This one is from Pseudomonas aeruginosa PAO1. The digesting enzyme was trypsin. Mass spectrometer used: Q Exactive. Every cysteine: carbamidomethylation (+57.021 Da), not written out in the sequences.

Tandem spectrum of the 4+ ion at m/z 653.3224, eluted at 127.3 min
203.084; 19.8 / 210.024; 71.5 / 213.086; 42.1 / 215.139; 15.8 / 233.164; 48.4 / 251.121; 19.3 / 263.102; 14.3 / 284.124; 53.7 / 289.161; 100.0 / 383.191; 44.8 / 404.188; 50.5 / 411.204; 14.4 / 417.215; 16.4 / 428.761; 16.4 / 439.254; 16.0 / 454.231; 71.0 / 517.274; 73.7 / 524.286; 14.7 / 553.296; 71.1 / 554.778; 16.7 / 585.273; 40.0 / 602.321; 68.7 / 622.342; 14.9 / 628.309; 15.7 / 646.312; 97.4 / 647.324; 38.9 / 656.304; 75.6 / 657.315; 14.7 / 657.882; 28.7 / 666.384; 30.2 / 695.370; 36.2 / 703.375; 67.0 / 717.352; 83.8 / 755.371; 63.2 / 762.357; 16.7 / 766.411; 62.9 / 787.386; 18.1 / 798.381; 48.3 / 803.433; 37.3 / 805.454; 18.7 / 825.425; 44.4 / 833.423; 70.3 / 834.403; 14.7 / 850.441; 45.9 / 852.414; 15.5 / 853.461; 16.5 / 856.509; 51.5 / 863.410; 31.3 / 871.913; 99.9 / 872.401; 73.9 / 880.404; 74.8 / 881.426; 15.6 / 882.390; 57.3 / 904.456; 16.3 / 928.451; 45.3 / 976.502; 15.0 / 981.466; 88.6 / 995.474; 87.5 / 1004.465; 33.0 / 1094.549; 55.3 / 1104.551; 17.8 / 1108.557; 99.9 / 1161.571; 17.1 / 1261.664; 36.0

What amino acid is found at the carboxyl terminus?
R (arginine).

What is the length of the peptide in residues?
23 residues in total.

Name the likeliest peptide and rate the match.
MAPDAVAVIFDEEKLTYAELDNR
Assignment confidence: 0.99

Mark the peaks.
b2 203.084
internal PD 213.086
internal LT 215.139
internal FD 263.102
internal APD 284.124
y2 289.161
internal PDAV 383.191
y3 404.188
internal PDAVA 454.231
y4 517.274
internal PDAVAV 553.296
b6 585.273
y5-H2O 628.309
y5 646.312
b7 656.304
y6 717.352
b8 755.371
y13²⁺ 798.381
b9-H2O 850.441
y14-NH3²⁺ 863.410
y14²⁺ 871.913
y7 880.404
y15²⁺ 928.451
y8 981.466
y9 1094.549
b21²⁺ 1161.571

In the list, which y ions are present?
y2, y3, y4, y5, y6, y7, y8, y9, y13, y14 and y15.

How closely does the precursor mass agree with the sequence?
The error is -3.0 ppm, given a calculated m/z of 653.3244.

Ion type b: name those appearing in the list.
b2, b6, b7, b8 and b21.